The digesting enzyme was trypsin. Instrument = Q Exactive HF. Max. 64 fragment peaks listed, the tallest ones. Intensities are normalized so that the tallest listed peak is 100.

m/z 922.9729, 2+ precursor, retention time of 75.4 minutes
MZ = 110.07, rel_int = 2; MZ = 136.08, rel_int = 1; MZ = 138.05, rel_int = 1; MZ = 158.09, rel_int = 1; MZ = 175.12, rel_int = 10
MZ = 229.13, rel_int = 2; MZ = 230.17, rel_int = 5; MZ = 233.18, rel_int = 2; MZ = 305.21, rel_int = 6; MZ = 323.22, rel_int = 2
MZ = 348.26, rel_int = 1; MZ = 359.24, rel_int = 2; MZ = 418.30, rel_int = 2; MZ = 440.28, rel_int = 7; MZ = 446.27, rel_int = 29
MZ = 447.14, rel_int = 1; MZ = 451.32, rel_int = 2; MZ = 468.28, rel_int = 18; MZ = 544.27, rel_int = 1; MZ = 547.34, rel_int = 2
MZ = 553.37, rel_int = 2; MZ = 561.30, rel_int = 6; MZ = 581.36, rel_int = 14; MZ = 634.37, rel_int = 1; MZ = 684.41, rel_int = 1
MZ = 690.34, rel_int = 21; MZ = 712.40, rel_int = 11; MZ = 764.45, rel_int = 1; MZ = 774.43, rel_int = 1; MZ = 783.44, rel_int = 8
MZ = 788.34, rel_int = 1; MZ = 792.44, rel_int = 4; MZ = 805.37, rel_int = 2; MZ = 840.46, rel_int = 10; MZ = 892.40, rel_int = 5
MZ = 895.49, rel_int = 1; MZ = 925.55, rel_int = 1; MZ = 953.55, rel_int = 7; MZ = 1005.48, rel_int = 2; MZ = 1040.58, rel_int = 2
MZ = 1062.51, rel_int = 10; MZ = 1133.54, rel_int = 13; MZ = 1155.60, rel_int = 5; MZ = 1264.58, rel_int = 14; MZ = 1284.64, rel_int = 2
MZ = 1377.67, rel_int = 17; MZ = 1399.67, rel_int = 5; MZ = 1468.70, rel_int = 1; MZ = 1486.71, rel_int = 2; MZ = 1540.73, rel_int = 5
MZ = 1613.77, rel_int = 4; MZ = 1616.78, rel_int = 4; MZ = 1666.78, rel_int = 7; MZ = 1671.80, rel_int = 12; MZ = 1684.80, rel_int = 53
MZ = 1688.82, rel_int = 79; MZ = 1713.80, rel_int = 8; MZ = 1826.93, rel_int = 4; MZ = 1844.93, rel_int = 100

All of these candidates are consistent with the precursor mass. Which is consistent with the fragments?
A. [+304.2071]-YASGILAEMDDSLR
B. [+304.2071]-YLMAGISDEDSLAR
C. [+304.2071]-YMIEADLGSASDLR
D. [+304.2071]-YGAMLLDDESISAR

Option B. Match counts for b and y ions: 3 for A, 23 for B, 7 for C and 9 for D.

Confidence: 0.99
Annotated peaks:
136.08 → Y immonium
158.09 → y1-NH3
175.12 → y1
229.13 → y2-NH3
305.21 → whole tag
359.24 → y3
440.28 → a1
446.27 → y4
447.14 → int(SDED)
468.28 → b1
544.27 → y5-NH3
553.37 → a2
561.30 → y5
581.36 → b2
684.41 → a3
690.34 → y6
712.40 → b3
783.44 → b4
788.34 → y7-NH3
805.37 → y7
840.46 → b5
892.40 → y8
925.55 → a6
953.55 → b6
1005.48 → y9
1040.58 → b7
1062.51 → y10
1133.54 → y11
1155.60 → b8
1264.58 → y12
1284.64 → b9
1377.67 → y13
1399.67 → b10
1468.70 → b11-H2O
1486.71 → b11
1844.93 → precursor